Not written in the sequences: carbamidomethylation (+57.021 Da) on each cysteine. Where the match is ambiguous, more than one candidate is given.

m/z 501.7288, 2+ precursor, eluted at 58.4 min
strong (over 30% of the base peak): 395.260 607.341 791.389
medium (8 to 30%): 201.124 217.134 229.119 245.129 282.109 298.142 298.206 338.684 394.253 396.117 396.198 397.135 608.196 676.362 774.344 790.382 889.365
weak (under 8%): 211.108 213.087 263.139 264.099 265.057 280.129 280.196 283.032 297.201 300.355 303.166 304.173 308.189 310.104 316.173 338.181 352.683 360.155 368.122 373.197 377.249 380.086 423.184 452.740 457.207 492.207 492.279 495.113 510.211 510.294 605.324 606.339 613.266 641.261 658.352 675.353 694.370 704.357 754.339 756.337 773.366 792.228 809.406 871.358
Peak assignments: 298.206 -> y(2) | 395.260 -> y(3) | 607.341 -> y(5) | 304.173 -> y(5)++ | 774.344 -> y(6) | 889.365 -> y(7) | 229.119 -> b(2) | 396.117 -> b(3) | 608.196 -> b(5) | 280.196 -> y(2)-H2O | 377.249 -> y(3)-H2O | 492.279 -> y(4)-H2O | 676.362 -> y(6)-H3PO4 | 756.337 -> y(6)-H2O | 338.684 -> y(6)-H3PO4++ | 791.389 -> y(7)-H3PO4 | 871.358 -> y(7)-H2O | 396.198 -> y(7)-H3PO4++ | 211.108 -> b(2)-H2O | 298.142 -> b(3)-H3PO4 | 754.339 -> b(7)-H3PO4 | 201.124 -> a(2) | 368.122 -> a(3) | 452.740 -> parent-H3PO4++ | 213.087 -> int. PD | 217.134 -> int. PF-CO | 245.129 -> int. PF | 265.057 -> int. S[+79.9663]P | 283.032 -> int. DS[+79.9663] | 360.155 -> int. DPF | 380.086 -> int. DS[+79.9663]P | 457.207 -> int. PDPF | 495.113 -> int. DS[+79.9663]PD
Likeliest peptide: LDS[+79.9663]PDPFK[+4.0251]
ID confidence: 0.99
Mods: phosphorylation on S3 and a SILAC label on K8
Calculated monoisotopic mass: 1001.4409 Da
Bond coverage: 5 of 7
From protein: Epidermal growth factor receptor substrate 15 (EPS15, P42566)
Precursor neutral mass: 1001.443 Da
Order not shown by the fragments: P4-D5, F7-K8

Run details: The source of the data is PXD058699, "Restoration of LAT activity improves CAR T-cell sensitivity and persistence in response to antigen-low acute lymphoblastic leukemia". Sample origin: Homo sapiens. Sample details: strain: Jurkat (CD22BBz CAR clone) co-incubated with NALM6; material: cells; time: 15 min co-incubation; extract: phosphopeptides (TiO2 and Fe-NTA enrichment); fraction: high pH fraction 6. Peptides were produced with trypsin as the protease. Instrument used: Q Exactive HF-X. Fragmentation used: HCD.